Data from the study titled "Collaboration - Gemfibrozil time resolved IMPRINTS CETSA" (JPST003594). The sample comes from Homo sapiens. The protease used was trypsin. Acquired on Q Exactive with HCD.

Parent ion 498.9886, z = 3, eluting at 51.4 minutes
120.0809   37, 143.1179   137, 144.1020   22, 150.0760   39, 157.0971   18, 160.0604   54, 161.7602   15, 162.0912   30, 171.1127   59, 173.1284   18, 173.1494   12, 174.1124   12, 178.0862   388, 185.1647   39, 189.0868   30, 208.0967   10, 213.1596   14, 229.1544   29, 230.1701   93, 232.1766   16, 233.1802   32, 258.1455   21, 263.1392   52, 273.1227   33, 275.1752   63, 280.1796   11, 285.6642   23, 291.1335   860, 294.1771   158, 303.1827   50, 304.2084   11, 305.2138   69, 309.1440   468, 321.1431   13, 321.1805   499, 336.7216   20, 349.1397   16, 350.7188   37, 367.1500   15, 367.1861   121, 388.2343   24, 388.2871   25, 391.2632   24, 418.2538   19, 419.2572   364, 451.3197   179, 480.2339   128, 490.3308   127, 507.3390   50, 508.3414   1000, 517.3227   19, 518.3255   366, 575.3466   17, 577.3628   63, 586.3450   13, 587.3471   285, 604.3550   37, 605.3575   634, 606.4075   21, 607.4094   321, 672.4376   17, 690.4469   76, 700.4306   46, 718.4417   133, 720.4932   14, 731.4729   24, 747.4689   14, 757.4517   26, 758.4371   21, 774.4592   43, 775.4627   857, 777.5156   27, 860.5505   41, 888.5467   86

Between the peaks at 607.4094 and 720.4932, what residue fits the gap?
That is a gap of 113.0838, so it matches leucine or isoleucine (L/I) (residue mass 113.0841).

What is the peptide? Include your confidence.
(+304.21)-NVSIGIVGK(+304.21), almost certain

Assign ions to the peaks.
int IG-CO: 143.1179
int VG: 157.0971
int IG: 171.1127
int IV-CO: 185.1647
int IV: 213.1596
int SIG: 258.1455
y3²⁺: 304.2084
intact tag: 305.2138
a1: 391.2632
b1: 419.2572
y1: 451.3197
a2: 490.3308
y2: 508.3414
b2: 518.3255
a3: 577.3628
b3-H2O: 587.3471
b3: 605.3575
y3: 607.4094
a4: 690.4469
b4-H2O: 700.4306
b4: 718.4417
y4: 720.4932
a5: 747.4689
b5-H2O: 757.4517
b5-NH3: 758.4371
b5: 775.4627
y5: 777.5156
a6: 860.5505
b6: 888.5467

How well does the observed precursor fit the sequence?
The theoretical value, m/z 498.9882, yields a relative error of +0.9 ppm.

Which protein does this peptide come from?
Proteasome subunit alpha type-1 (PSMA1, P25786), residues 209 to 217.

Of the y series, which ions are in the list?
y1, y2, y3, y4 and y5.

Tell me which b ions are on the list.
b1, b2, b3, b4, b5 and b6.